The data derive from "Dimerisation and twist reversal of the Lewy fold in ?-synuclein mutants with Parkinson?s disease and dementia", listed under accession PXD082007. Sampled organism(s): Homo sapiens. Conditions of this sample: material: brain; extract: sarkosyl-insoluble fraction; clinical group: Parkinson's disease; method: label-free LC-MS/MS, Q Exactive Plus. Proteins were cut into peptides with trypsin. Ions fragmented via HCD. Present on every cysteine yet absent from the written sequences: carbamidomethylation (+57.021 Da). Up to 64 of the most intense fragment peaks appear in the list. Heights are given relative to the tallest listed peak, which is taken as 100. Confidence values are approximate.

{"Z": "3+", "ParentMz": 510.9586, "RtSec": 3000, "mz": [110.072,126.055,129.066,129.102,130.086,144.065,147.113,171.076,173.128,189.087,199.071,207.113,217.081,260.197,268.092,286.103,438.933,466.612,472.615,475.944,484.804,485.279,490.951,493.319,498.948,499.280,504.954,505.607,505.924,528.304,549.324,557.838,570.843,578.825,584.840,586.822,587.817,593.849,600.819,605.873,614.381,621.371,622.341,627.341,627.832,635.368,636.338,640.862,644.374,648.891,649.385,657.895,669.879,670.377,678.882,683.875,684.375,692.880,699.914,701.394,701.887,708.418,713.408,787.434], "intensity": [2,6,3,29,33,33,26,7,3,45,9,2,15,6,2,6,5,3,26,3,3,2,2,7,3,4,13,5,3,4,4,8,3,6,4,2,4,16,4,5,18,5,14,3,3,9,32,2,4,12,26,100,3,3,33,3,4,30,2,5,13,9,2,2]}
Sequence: DTSLETRRQLALK
Confidence: 0.99
Modified residues: none; Formula: C64H115N21O22; Taxon: Homo sapiens; Observed mass: 1529.854 Da
Assigned peaks:
ion	m/z
y1-18	129.102
y1-17	130.086
y1	147.113
a2	189.087
b2-18	199.071
b2	217.081
y2	260.197
b3-18	286.103
y11(3+)	438.933
y12(3+)	472.615
y8-17(2+)	484.804
y8(2+)	493.319
parent-18(3+)	504.954
y9-17(2+)	549.324
y9(2+)	557.838
b10(2+)	600.819
y10(2+)	614.381
b11(2+)	636.338
y11-18(2+)	648.891
y11-17(2+)	649.385
y11(2+)	657.895
b12-18(2+)	683.875
b12-18(2+) isotope	684.375
b12(2+)	692.880
y12(2+)	708.418